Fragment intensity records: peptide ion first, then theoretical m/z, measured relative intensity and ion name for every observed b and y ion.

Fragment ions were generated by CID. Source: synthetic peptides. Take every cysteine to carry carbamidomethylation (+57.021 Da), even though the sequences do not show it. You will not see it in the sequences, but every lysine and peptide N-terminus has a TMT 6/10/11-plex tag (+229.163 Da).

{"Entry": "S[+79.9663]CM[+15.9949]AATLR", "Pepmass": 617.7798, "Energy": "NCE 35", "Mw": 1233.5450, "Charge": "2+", "m_z": [175.119, 230.648, 288.203, 339.684, 389.251, 397.169, 419.699, 460.288, 531.325, 557.199, 678.360, 704.235, 775.272, 838.391, 846.309, 947.357, 1060.441], "intensity": [32, 83, 92, 9, 58, 70, 13, 85, 100, 85, 21, 39, 56, 100, 69, 7, 39], "ion": ["y1", "y4^2+", "y2", "y6^2+", "y3", "b1", "y7^2+", "y4", "y5", "b2", "y6", "b3", "b4", "y7", "b5", "b6", "b7"]}

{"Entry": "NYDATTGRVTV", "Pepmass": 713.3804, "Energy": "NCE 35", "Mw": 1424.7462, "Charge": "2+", "m_z": [316.690, 318.202, 344.213, 460.246, 474.303, 507.276, 531.325, 541.777, 554.783, 604.317, 622.303, 632.373, 654.841, 693.341, 733.420, 794.388, 804.457, 919.484, 952.457, 1082.548, 1108.558, 1207.627], "intensity": [3, 2, 10, 1, 2, 8, 7, 2, 5, 45, 100, 20, 49, 23, 6, 10, 82, 11, 2, 10, 8, 4], "ion": ["y6^2+", "y3", "b1", "y9^2+", "y4", "b2", "y5", "y10^2+", "b8^2+", "b9^2+", "b3", "y6", "b10^2+", "b4", "y7", "b5", "y8", "y9", "b7", "y10", "b8", "b9"]}

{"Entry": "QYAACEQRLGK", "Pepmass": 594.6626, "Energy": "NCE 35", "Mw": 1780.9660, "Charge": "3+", "m_z": [351.745, 358.229, 376.276, 415.774, 433.297, 480.295, 521.292, 546.381, 560.311, 618.803, 631.348, 663.366, 675.345, 703.856, 712.880, 823.397, 830.541, 952.440, 1080.498], "intensity": [1, 11, 9, 100, 27, 2, 18, 30, 5, 16, 12, 15, 2, 3, 60, 9, 1, 32, 3], "ion": ["y4^2+", "b1", "y1", "y5^2+", "y2", "y6^2+", "b2", "y3", "y7^2+", "b8^2+", "y9^2+", "b4", "b9^2+", "b10^2+", "y10^2+", "b5", "y5", "b6", "b7"]}

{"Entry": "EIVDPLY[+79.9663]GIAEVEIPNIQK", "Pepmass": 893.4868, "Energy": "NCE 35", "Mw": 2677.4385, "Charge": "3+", "m_z": [359.213, 366.234, 376.276, 414.761, 471.303, 472.297, 504.334, 535.824, 571.365, 585.358, 617.418, 649.880, 685.398, 686.392, 731.461, 741.940, 770.451, 783.445, 828.514, 896.529, 941.598, 948.508, 997.034, 1054.547, 1070.641, 1104.082, 1139.559, 1160.624, 1169.709, 1196.580, 1298.752, 1309.664, 1369.789, 1380.701, 1482.873, 1509.744], "intensity": [4, 1, 37, 7, 6, 3, 6, 3, 10, 3, 3, 5, 4, 9, 8, 9, 9, 13, 100, 1, 12, 6, 2, 4, 16, 4, 10, 2, 7, 8, 3, 11, 2, 7, 1, 1], "ion": ["b1", "y4^2+", "y1", "y5^2+", "y6^2+", "b2", "y2", "y7^2+", "b3", "y8^2+", "y3", "y9^2+", "y10^2+", "b4", "y4", "y11^2+", "y12^2+", "b5", "y5", "b6", "y6", "y14^2+", "y15^2+", "y16^2+", "y7", "y17^2+", "b7", "y18^2+", "y8", "b8", "y9", "b9", "y10", "b10", "y11", "b11"]}

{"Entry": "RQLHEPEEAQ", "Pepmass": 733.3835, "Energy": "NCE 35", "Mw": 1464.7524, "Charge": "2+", "m_z": [347.156, 386.271, 447.261, 476.199, 495.788, 514.330, 560.309, 573.251, 624.830, 627.414, 660.349, 702.294, 764.473, 839.353, 893.515, 952.437, 990.568, 1248.653, 1319.691], "intensity": [1, 4, 16, 1, 5, 3, 31, 43, 100, 12, 79, 10, 29, 6, 74, 1, 1, 2, 2], "ion": ["y3", "b1", "b5^2+", "y4", "b6^2+", "b2", "b7^2+", "y5", "b8^2+", "b3", "b9^2+", "y6", "b4", "y7", "b5", "y8", "b6", "b8", "b9"]}

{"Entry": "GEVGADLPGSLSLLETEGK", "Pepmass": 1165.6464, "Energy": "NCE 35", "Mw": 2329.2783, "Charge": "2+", "m_z": [376.276, 416.234, 433.297, 515.303, 562.340, 572.324, 643.361, 663.387, 758.388, 792.430, 871.472, 905.514, 968.525, 1018.598, 1025.547, 1105.630, 1112.578, 1218.714, 1225.663, 1305.746, 1312.695, 1362.768, 1425.779, 1459.821, 1538.863, 1572.905, 1667.905, 1687.932, 1758.969, 1768.953, 1815.990, 1897.996, 1915.059], "intensity": [1, 10, 8, 7, 3, 7, 7, 11, 100, 10, 32, 9, 2, 6, 2, 12, 4, 4, 5, 4, 3, 8, 4, 51, 5, 41, 5, 5, 2, 1, 5, 3, 3], "ion": ["y1", "b2", "y2", "b3", "y3", "b4", "b5", "y4", "b6", "y5", "b7", "y6", "b8", "y7", "b9", "y8", "b10", "y9", "b11", "y10", "b12", "y11", "b13", "y12", "b14", "y13", "b15", "y14", "y15", "b16", "y16", "b17", "y17"]}